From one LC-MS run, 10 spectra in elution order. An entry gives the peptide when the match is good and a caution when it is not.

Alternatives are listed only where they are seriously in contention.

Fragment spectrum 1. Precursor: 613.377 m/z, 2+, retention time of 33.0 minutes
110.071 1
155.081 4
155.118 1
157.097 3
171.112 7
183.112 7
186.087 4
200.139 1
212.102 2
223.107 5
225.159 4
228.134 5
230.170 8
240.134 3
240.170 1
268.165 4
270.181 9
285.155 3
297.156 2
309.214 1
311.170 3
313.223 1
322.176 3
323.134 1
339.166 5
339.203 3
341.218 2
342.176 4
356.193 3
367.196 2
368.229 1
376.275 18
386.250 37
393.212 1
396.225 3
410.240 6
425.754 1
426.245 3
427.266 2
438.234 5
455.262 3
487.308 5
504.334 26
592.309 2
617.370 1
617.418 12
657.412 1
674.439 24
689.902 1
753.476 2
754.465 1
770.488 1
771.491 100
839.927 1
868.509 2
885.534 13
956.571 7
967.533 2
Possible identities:
1. IGVANPGLQK[+229.1629], probability 0.99
Calculated monoisotopic mass: 1224.7393 Da | Explained intensity: 83% | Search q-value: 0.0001 | Source protein: Carbonic anhydrase (CA2, A0ABI7XXQ5) | Precursor neutral mass: 1224.739 Da
Labelled peaks:
m/z 155.081: internal PG
m/z 157.097: internal GV
m/z 171.112: b2
m/z 186.087: internal AN
m/z 212.102: internal NP
m/z 228.134: internal GVA
m/z 230.170: cleaved tag
m/z 268.165: internal PGL
m/z 270.181: b3
m/z 285.155: internal VAN
m/z 313.223: a4
m/z 341.218: b4
m/z 342.176: internal GVAN
m/z 376.275: y1
m/z 386.250: y5^2+
m/z 396.225: internal PGLQ
m/z 427.266: a5
m/z 438.234: b5-NH3
m/z 455.262: b5
m/z 487.308: y2-NH3
m/z 504.334: y2
m/z 592.309: b7-NH3
m/z 617.418: y3
m/z 657.412: y4-NH3
m/z 674.439: y4
m/z 754.465: y5-NH3
m/z 771.491: y5
m/z 868.509: y6-NH3
m/z 885.534: y6
m/z 956.571: y7

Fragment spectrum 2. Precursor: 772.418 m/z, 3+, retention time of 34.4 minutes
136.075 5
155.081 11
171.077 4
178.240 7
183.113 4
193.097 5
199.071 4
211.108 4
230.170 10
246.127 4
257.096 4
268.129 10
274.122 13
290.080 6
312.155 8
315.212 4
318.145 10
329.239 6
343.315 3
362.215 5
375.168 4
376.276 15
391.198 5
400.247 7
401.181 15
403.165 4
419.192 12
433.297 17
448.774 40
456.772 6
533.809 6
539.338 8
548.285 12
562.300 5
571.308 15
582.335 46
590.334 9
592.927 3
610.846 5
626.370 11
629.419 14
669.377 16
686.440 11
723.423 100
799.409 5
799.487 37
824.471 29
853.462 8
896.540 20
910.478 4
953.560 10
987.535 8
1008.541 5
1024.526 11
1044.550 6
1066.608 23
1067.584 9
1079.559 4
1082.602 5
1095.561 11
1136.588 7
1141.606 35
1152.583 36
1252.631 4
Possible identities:
1. [+229.1629]-VGP[+15.9949]P[+15.9949]GPSGNAGPP[+15.9949]GPP[+15.9949]GPVGK[+229.1629], probability 0.70
2. anything else, probability 0.30
Precursor neutral mass: 2314.232 Da
Labelled peaks:
m/z 155.081: internal GP
m/z 171.077: internal GP[+15.9949]
m/z 183.113: internal PP[+15.9949]-CO
m/z 211.108: internal PP[+15.9949]
m/z 230.170: cleaved tag
m/z 268.129: internal P[+15.9949]GP
m/z 315.212: y4^2+
m/z 329.239: b1
m/z 376.276: y1
m/z 400.247: y6^2+
m/z 433.297: y2
m/z 448.774: y7^2+
m/z 533.809: y9^2+
m/z 582.335: y10^2+
m/z 610.846: y11^2+
m/z 629.419: y4
m/z 669.377: b5
m/z 686.440: y5
m/z 799.487: y6
m/z 853.462: b7
m/z 896.540: y7
m/z 910.478: b8
m/z 953.560: y8
m/z 1024.526: b9
m/z 1066.608: y9
m/z 1095.561: b10
m/z 1152.583: b11

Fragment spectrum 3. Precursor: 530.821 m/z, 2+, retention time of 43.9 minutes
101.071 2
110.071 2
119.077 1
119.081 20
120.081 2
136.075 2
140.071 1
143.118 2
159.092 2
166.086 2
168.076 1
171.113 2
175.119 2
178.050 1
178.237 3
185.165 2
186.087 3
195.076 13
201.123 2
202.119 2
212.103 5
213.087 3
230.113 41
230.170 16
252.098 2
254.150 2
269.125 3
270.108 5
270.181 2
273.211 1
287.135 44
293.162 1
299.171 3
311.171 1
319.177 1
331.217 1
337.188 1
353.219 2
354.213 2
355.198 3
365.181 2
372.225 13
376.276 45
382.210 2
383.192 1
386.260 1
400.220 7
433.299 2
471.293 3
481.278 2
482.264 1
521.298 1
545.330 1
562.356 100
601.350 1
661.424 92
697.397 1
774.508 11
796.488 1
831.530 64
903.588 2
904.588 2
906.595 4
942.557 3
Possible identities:
1. TQGIVWK[+229.1629], probability 0.99
Calculated monoisotopic mass: 1059.6280 Da | Explained intensity: 84% | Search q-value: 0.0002 | Source protein: Calpain-2 catalytic subunit (CAPN2, A0ABI7WJN4) | Precursor neutral mass: 1059.627 Da
Labelled peaks:
m/z 101.071: imm Q
m/z 143.118: internal GI-CO
m/z 159.092: imm W
m/z 171.113: internal GI
m/z 186.087: internal QG
m/z 202.119: a2
m/z 212.103: b2-H2O
m/z 213.087: b2-NH3
m/z 230.113: b2
m/z 230.170: cleaved tag
m/z 269.125: b3-H2O
m/z 270.108: b3-NH3
m/z 270.181: internal GIV
m/z 287.135: b3
m/z 299.171: internal QGI
m/z 372.225: a4
m/z 376.276: y1
m/z 382.210: b4-H2O
m/z 383.192: b4-NH3
m/z 400.220: b4
m/z 481.278: b5-H2O
m/z 482.264: b5-NH3
m/z 545.330: y2-NH3
m/z 562.356: y2
m/z 661.424: y3
m/z 774.508: y4
m/z 831.530: y5
m/z 942.557: y6-NH3

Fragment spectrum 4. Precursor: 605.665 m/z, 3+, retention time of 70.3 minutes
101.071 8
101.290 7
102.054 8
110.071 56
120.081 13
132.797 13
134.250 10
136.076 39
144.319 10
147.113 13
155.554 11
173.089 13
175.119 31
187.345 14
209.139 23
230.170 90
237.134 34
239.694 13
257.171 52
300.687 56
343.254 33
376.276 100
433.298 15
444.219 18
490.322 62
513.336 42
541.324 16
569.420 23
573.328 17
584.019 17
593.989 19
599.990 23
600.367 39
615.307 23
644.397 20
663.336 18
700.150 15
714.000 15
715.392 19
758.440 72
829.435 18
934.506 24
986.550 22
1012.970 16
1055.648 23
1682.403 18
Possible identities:
1. [+229.1629]-IFPGNLDNN[+0.9840]SHK[+229.1629], probability 0.98
Calculated monoisotopic mass: 1813.9728 Da | Explained intensity: 59% | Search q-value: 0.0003 | Source protein: Milk fat globule EGF and factor V/VIII domain containing (MFGE8, A0ABI7YUF9) | Precursor neutral mass: 1813.973 Da
Labelled peaks:
m/z 110.071: imm H
m/z 120.081: imm F
m/z 230.170: cleaved tag
m/z 257.171: y2^2+
m/z 300.687: y3^2+
m/z 343.254: b1
m/z 376.276: y1
m/z 490.322: b2
m/z 513.336: y2
m/z 599.990: p-NH3^3+
m/z 600.367: y3
m/z 644.397: b4
m/z 663.336: y10^2+
m/z 715.392: y4
m/z 758.440: b5
m/z 829.435: y5
m/z 986.550: b7

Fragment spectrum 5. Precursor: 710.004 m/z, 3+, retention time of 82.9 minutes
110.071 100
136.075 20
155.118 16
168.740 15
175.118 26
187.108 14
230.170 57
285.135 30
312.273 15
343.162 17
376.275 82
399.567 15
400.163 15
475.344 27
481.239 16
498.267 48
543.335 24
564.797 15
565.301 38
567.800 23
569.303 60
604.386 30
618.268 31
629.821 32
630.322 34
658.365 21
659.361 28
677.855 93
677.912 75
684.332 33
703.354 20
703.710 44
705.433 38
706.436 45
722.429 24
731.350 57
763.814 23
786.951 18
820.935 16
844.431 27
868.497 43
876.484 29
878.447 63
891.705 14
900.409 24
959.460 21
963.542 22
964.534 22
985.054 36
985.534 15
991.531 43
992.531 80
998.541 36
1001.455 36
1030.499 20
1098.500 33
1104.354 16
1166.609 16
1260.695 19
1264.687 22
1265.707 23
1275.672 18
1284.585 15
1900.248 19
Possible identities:
1. FHDFALIDAPTSEDAPPER, probability 0.99
Calculated monoisotopic mass: 2126.9909 Da | Explained intensity: 30% | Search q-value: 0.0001 | Source protein: Barttin CLCNK type accessory subunit beta (BSND, A0ABI7ZR43) | Precursor neutral mass: 2126.990 Da
Labelled peaks:
m/z 110.071: imm H
m/z 175.118: y1
m/z 285.135: b2
m/z 400.163: b3
m/z 481.239: y4-NH3
m/z 498.267: y4
m/z 569.303: y5
m/z 618.268: b5
m/z 684.332: y6
m/z 703.354: a6
m/z 731.350: b6
m/z 844.431: b7
m/z 900.409: y8
m/z 959.460: b8
m/z 1001.455: y9
m/z 1030.499: b9
m/z 1098.500: y10
m/z 1284.585: y12

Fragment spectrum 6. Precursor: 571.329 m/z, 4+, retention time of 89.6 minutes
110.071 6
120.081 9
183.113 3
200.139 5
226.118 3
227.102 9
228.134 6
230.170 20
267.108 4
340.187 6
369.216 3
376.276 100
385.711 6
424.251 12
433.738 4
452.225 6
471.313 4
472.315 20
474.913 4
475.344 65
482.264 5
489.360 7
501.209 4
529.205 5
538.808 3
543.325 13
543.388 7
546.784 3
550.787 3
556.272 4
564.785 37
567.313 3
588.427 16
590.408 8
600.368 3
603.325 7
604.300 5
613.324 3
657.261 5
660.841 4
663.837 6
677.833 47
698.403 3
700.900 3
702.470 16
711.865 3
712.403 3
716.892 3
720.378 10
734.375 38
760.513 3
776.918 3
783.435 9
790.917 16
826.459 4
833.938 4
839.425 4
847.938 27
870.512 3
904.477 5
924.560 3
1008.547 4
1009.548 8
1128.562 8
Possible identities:
1. FDEHQNK[+229.1629]PEILNLVK[+229.1629], probability 0.99
Calculated monoisotopic mass: 2281.2836 Da | Explained intensity: 73% | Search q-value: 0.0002 | Source protein: Collagen type VI alpha 3 chain (COL6A3, A0ABI7X184) | Precursor neutral mass: 2281.287 Da
Labelled peaks:
m/z 110.071: imm H
m/z 120.081: imm F
m/z 200.139: internal LN-CO
m/z 227.102: internal PE
m/z 228.134: internal LN
m/z 230.170: cleaved tag
m/z 267.108: internal EH
m/z 340.187: internal PEI
m/z 376.276: y1
m/z 452.225: b9^3+
m/z 475.344: y2
m/z 501.209: a4
m/z 529.205: b4
m/z 556.272: b7-NH3^2+
m/z 564.785: b7^2+
m/z 567.313: internal PEILN
m/z 588.427: y3
m/z 600.368: internal QNK[+229.1629]
m/z 603.325: b13^3+
m/z 604.300: b8-H2O^2+
m/z 657.261: b5
m/z 677.833: b9^2+
m/z 698.403: internal NK[+229.1629]PE
m/z 702.470: y4
m/z 734.375: b10^2+
m/z 790.917: b11^2+
m/z 839.425: b12-NH3^2+
m/z 847.938: b12^2+
m/z 904.477: b13^2+
m/z 1128.562: b7

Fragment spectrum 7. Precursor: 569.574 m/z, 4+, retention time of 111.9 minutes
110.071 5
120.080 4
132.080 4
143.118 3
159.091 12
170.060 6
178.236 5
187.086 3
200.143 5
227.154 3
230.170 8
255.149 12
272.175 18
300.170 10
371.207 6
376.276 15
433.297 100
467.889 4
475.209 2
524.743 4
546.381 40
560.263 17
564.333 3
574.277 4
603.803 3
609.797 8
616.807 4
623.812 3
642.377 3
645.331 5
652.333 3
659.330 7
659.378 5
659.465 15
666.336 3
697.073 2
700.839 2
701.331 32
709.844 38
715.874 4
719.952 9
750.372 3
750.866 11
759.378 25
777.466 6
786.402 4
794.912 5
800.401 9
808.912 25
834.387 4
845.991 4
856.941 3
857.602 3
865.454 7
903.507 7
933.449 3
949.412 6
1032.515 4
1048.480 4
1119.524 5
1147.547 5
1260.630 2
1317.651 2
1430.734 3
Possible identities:
1. WLAVDHDNVRPDVVLLGK[+229.1629], probability 0.99
Calculated monoisotopic mass: 2274.2687 Da | Explained intensity: 73% | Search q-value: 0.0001 | Source protein: Ornithine aminotransferase (OAT, A0ABI7WPD1) | Precursor neutral mass: 2274.267 Da
Labelled peaks:
m/z 110.071: imm H
m/z 159.091: imm W
m/z 230.170: cleaved tag
m/z 272.175: a2
m/z 300.170: b2
m/z 371.207: b3
m/z 376.276: y1
m/z 433.297: y2
m/z 546.381: y3
m/z 564.333: y13^3+
m/z 603.803: b10^2+
m/z 652.333: b11^2+
m/z 659.378: y16^3+
m/z 659.465: y4
m/z 697.073: y17^3+
m/z 700.839: b12-H2O^2+
m/z 701.331: b12-NH3^2+
m/z 709.844: b12^2+
m/z 719.952: y11^2+
m/z 750.372: b13-H2O^2+
m/z 750.866: b13-NH3^2+
m/z 759.378: b13^2+
m/z 777.466: y12^2+
m/z 800.401: b14-NH3^2+
m/z 808.912: b14^2+
m/z 845.991: y13^2+
m/z 856.941: b15-NH3^2+
m/z 857.602: y6
m/z 865.454: b15^2+
m/z 903.507: y14^2+

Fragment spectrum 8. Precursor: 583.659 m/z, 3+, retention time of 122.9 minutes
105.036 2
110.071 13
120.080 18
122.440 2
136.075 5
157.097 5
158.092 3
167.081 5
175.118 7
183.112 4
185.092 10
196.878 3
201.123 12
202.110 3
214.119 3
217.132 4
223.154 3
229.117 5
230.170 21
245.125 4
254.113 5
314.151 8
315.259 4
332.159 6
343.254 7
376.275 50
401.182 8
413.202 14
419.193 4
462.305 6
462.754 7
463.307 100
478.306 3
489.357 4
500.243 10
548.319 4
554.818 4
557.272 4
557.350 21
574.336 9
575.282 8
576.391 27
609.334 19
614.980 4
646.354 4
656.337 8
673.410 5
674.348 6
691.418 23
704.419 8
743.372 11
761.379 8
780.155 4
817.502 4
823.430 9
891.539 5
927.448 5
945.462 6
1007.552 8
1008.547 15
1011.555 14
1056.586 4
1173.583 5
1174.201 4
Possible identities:
1. SPFSVGVSPSLDLSK[+229.1629], probability 0.99
Calculated monoisotopic mass: 1747.9559 Da | Explained intensity: 65% | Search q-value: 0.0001 | Source protein: Calponin-homology (CH) domain-containing protein (FLNA, A0ABI7VSR4) | Precursor neutral mass: 1747.955 Da
Labelled peaks:
m/z 120.080: imm F
m/z 157.097: a2
m/z 167.081: b2-H2O
m/z 183.112: internal SL-H2O
m/z 185.092: b2
m/z 201.123: internal SL
m/z 223.154: y2-H2O^2+
m/z 229.117: internal LD
m/z 230.170: cleaved tag
m/z 314.151: b3-H2O
m/z 332.159: b3
m/z 376.275: y1
m/z 401.182: b4-H2O
m/z 413.202: internal PSLD
m/z 419.193: b4
m/z 463.307: y2
m/z 500.243: b5-H2O
m/z 557.272: b6-H2O
m/z 575.282: b6
m/z 576.391: y3
m/z 646.354: a7
m/z 656.337: b7-H2O
m/z 673.410: y4-H2O
m/z 674.348: b7
m/z 691.418: y4
m/z 743.372: b8-H2O
m/z 761.379: b8
m/z 891.539: y6
m/z 927.448: b10-H2O
m/z 945.462: b10
m/z 1173.583: b12

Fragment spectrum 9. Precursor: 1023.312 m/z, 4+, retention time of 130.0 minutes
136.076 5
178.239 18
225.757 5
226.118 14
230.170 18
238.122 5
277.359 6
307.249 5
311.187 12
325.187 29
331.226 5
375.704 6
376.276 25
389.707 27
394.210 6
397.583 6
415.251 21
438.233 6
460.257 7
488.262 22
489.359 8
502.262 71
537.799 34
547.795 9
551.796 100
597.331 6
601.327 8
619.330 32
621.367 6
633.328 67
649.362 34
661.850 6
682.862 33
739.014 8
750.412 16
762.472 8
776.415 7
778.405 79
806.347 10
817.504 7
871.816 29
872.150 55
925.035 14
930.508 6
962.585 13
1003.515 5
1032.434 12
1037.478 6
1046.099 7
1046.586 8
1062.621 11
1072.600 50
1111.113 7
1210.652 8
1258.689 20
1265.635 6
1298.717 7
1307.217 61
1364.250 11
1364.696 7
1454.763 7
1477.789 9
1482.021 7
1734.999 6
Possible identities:
1. [+229.1629]-GQPHEPQVYVLPPTQEELSEN[-17.0265]K[+229.1629]VSVTC[+57.0215]LIK[+229.1629], probability 0.20
2. [+229.1629]-GQPHEPQVYVLPPTQ[-17.0265]EELSENK[+229.1629]VSVTC[+57.0215]LIK[+229.1629], probability 0.15
3. anything else, probability 0.65
Positional isomers that this scan does not fully resolve.
Precursor neutral mass: 4089.219 Da
Labelled peaks under the best match:
m/z 136.076: imm Y
m/z 226.118: internal QP
m/z 230.170: cleaved tag
m/z 325.187: b4^2+
m/z 376.276: y1
m/z 389.707: b5^2+
m/z 415.251: b2
m/z 438.233: b6^2+
m/z 489.359: y2
m/z 502.262: b7^2+
m/z 551.796: b8^2+
m/z 621.367: a4
m/z 633.328: b9^2+
m/z 649.362: b4
m/z 682.862: b10^2+
m/z 750.412: a5
m/z 762.472: y4
m/z 778.405: b5
m/z 871.816: y19^3+
m/z 872.150: y19^3+ M+1
m/z 962.585: y6
m/z 1003.515: b7
m/z 1072.600: y24^3+
m/z 1258.689: y18^2+
m/z 1307.217: y19^2+
m/z 1477.789: b11

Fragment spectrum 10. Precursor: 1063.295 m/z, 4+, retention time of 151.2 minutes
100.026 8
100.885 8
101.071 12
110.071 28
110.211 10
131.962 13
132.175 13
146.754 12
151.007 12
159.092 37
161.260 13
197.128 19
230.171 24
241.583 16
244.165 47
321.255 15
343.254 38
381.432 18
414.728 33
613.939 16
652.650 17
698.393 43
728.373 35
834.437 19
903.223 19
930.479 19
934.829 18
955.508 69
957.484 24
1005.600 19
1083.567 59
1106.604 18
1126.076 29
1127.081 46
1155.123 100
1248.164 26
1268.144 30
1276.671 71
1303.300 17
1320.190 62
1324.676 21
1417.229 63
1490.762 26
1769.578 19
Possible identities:
1. [+229.1629]-LPEEWAQWFGHSGWPGYVRPLPAVEGPAAVAAPAYSR via the M+1 peak, probability 0.90
Calculated monoisotopic mass: 4248.1537 Da | Explained intensity: 54% | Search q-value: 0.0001 | Precursor neutral mass: 4249.151 Da (M+1 peak)
Labelled peaks:
m/z 101.071: imm Q
m/z 110.071: imm H
m/z 159.092: imm W
m/z 230.171: cleaved tag
m/z 343.254: b1
m/z 698.393: b4
m/z 955.508: b6
m/z 1083.567: b7
m/z 1106.604: y22^2+
m/z 1155.123: y23^2+
m/z 1248.164: y24^2+
m/z 1276.671: y25^2+
m/z 1320.190: y26^2+
m/z 1417.229: y28^2+
m/z 1490.762: y29^2+

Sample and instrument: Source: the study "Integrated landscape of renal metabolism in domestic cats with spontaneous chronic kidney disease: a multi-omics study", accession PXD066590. Organism of origin: Felis catus. Recorded for this sample: material: kidney medulla. The digestion used trypsin. Measured on Orbitrap Fusion Lumos.